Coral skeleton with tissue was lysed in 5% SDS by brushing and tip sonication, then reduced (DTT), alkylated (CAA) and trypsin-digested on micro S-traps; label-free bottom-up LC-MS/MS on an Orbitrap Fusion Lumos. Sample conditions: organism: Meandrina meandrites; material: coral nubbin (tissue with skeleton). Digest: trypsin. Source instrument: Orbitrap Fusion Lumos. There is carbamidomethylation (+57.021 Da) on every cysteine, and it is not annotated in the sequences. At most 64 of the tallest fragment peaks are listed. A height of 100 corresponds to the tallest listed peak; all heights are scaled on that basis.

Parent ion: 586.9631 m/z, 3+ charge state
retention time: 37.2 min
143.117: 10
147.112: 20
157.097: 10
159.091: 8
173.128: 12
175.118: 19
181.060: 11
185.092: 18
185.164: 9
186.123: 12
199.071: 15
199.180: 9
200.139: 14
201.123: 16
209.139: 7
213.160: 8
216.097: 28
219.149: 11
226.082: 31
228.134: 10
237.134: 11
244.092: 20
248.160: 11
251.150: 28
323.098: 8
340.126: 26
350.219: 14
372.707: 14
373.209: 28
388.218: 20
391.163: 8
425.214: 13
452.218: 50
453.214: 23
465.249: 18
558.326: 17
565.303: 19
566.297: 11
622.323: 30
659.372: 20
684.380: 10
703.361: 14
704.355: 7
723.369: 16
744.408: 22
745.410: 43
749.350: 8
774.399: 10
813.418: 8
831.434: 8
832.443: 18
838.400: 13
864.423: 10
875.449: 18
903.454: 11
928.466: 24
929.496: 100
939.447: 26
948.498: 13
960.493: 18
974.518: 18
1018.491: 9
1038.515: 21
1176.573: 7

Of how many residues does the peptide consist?
Residues: 16.

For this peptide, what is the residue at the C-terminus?
K, lysine.

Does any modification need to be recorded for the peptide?
Yes. Modification list: oxidation on M14.

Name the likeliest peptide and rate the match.
ENNILHVTDTGIGM(ox)TK (0.99)

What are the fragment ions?
147.112 → y1
216.097 → a2
226.082 → b2-H2O
228.134 → int(GIG)
244.092 → b2
248.160 → y2
340.126 → b3-H2O
350.219 → int(LHV)
388.218 → y4-CH4SO
452.218 → y4
453.214 → b4-H2O
558.326 → y6-CH4SO
565.303 → y5
566.297 → b5-H2O
622.323 → y6
659.372 → y7-CH4SO
703.361 → b6-H2O
723.369 → y7
774.399 → y8-CH4SO
838.400 → y8
875.449 → y9-CH4SO
939.447 → y9
974.518 → y10-CH4SO
1018.491 → b9-H2O
1038.515 → y10
1176.573 → b11-H2O

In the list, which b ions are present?
b2.

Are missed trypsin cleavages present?
Missed cleavages: none.